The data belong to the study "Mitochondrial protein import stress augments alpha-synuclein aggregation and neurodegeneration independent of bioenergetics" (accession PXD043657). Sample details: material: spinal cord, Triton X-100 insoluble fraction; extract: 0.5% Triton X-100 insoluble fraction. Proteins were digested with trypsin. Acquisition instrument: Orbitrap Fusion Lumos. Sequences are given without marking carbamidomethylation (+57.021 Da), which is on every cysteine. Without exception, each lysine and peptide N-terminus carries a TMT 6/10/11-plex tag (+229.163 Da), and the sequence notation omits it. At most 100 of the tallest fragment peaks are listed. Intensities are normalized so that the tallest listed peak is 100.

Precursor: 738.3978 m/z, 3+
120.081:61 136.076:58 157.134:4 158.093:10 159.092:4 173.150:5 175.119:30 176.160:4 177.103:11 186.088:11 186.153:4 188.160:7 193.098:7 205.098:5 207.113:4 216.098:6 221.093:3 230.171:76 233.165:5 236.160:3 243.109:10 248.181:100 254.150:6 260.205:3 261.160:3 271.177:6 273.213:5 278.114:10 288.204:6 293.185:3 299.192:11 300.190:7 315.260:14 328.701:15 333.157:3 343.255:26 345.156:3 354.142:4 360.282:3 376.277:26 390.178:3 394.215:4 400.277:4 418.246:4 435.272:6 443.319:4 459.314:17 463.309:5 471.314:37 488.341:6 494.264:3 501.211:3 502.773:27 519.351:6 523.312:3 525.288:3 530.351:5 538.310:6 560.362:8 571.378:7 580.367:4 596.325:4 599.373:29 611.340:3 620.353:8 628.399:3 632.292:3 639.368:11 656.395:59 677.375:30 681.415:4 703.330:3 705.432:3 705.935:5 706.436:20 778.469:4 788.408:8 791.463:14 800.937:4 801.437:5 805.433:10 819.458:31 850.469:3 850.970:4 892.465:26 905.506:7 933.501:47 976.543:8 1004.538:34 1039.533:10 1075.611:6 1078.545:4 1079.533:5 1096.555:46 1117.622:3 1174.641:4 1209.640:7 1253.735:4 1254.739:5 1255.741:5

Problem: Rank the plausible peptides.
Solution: LQQGYNAIGFSQGGQFLR 0.99

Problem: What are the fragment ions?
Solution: 175.119 [y1], 288.204 [y2], 435.272 [y3], 620.353 [y5], 677.375 [y6], 805.433 [y7], 892.465 [y8], 1039.533 [y9], 1096.555 [y10], 1209.640 [y11], 343.255 [b1], 471.314 [b2], 599.373 [b3], 656.395 [b4], 819.458 [b5], 933.501 [b6], 1004.538 [b7], 1117.622 [b8], 1174.641 [b9], 158.093 [y1-NH3], 271.177 [y2-NH3], 418.246 [y3-NH3], 788.408 [y7-NH3], 1078.545 [y10-H2O], 1079.533 [y10-NH3], 639.368 [b4-NH3], 315.260 [a1], 443.319 [a2], 571.378 [a3], 628.399 [a4], 791.463 [a5], 905.506 [a6], 976.543 [a7], 177.103 [int. GF-CO], 186.088 [int. QG], 193.098 [int. GY-CO], 205.098 [int. GF], 216.098 [int. SQ], 221.093 [int. GY], 233.165 [int. FL-CO], 243.109 [int. QGG], 261.160 [int. FL], 278.114 [int. YN], 333.157 [int. GQF], 390.178 [int. GGQF], 120.081 [immonium F], 136.076 [immonium Y], 230.171 [whole tag]

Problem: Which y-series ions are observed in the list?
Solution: y1, y2, y3, y5, y6, y7, y8, y9, y10 and y11.

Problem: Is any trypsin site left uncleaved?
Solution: None were missed.

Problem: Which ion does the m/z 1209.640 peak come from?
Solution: At m/z 1209.640: y11, corresponding to the last 11 residues (IGFSQGGQFLR), charge 1+.